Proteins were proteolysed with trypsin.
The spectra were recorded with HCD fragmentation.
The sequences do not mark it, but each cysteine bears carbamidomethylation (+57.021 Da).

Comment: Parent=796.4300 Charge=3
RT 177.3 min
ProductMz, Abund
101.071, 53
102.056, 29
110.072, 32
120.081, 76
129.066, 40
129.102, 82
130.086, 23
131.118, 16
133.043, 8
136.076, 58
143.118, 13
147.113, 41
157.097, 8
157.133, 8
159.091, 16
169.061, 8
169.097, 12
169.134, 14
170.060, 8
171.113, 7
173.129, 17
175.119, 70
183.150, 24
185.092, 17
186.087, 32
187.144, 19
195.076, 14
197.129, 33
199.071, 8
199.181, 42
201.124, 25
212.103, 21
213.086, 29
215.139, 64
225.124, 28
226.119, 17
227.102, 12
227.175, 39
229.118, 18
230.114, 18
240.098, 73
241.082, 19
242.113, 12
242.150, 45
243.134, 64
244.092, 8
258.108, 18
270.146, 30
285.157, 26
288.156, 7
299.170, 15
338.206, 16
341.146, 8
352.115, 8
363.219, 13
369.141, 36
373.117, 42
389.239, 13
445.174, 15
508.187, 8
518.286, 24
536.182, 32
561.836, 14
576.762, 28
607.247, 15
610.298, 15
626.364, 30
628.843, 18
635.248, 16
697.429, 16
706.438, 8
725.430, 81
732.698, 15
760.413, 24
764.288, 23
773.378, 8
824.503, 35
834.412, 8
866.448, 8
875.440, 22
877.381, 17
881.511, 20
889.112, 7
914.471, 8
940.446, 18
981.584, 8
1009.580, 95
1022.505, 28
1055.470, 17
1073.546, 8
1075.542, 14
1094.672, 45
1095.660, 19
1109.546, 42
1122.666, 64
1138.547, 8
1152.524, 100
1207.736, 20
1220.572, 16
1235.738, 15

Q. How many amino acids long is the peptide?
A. The peptide has 20 residues.

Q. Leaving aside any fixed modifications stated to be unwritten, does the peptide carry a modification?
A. No reportable modification.

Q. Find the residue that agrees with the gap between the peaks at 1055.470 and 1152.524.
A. The difference is 97.054, which corresponds to proline (P), residue mass 97.053.

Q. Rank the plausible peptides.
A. IRDQLVVGQLIPDCYVELEK (high)

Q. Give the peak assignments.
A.
147.113: y1
389.239: y3
518.286: y4
940.446: y7
1055.470: y8
1152.524: y9
576.762: y9^2+
626.364: b5
725.430: b6
363.219: b6^2+
824.503: b7
881.511: b8
1009.580: b9
1122.666: b10
561.836: b10^2+
1235.738: b11
129.102: y1-18
130.086: y1-17
773.378: y13-18^2+
981.584: a9
1094.672: a10
285.157: int(VGQ)
299.170: int(GQL)
373.117: int(PDC)
536.182: int(PDCY)
635.248: int(PDCYV)
764.288: int(PDCYVE)
101.071: Imm-Q
102.056: Imm-E
133.043: Imm-C(cam)
136.076: Imm-Y

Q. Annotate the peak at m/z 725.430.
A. m/z 725.430 corresponds to b6, i.e. the first 6 residues (IRDQLV), charge 1+.

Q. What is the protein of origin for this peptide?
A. Leucine-rich repeat serine/threonine-protein kinase 2 (LRRK2, Q5S007), residues 1513 to 1532.